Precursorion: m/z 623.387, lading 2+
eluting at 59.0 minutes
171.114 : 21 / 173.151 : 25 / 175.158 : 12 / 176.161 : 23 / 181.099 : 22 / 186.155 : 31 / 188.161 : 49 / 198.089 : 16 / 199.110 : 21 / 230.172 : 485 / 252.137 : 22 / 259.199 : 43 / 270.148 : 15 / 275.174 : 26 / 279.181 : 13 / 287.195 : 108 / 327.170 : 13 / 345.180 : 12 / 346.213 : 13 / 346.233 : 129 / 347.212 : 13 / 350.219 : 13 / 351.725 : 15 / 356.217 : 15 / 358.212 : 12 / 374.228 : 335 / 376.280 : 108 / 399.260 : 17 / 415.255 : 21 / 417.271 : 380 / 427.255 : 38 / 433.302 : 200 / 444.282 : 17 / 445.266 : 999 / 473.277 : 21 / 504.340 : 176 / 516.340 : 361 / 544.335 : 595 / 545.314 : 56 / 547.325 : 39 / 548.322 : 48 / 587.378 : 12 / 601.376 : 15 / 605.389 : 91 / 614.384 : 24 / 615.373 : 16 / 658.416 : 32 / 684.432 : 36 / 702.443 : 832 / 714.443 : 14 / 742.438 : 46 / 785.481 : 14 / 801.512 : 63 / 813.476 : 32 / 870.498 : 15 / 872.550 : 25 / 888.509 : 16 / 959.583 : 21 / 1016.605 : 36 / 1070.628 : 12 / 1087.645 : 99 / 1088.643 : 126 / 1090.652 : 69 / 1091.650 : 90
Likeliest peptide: (+229.16)-GSAVPTAGK(+229.16)
Match confidence: secure, 99%
Chemical formula: C49[13C]8H98N12[15N]2O16; Explained intensity: 84%; Bond coverage: 8 of 8; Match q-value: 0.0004; Residues the ladder does not order: none
Peak assignments: 171.114: int. AV; 181.099: int. PT-H2O; 199.110: int. PT; 230.172: cleaved tag; 252.137: int. PTA-H2O; 259.199: a1; 270.148: int. PTA; 287.195: b1; 327.170: int. PTAG; 346.233: a2; 351.725: y5++; 356.217: b2-H2O; 374.228: b2; 376.280: y1; 417.271: a3; 427.255: b3-H2O; 433.302: y2; 445.266: b3; 504.340: y3; 516.340: a4; 544.335: b4; 587.378: y4-H2O; 605.389: y4; 614.384: prec-H2O++; 684.432: y5-H2O; 702.443: y5; 714.443: a6; 742.438: b6; 785.481: a7; 801.512: y6; 813.476: b7; 870.498: b8; 872.550: y7; 959.583: y8

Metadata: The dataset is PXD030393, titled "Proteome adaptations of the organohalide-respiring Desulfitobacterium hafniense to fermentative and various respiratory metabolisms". Organism: Desulfitobacterium hafniense DCB-2. Experimental condition: strain: DCB-2; material: cells; extract: OFF-Gel peptide fraction; fraction: 12. Protein cleavage by trypsin. Acquired on Orbitrap Fusion Lumos with HCD.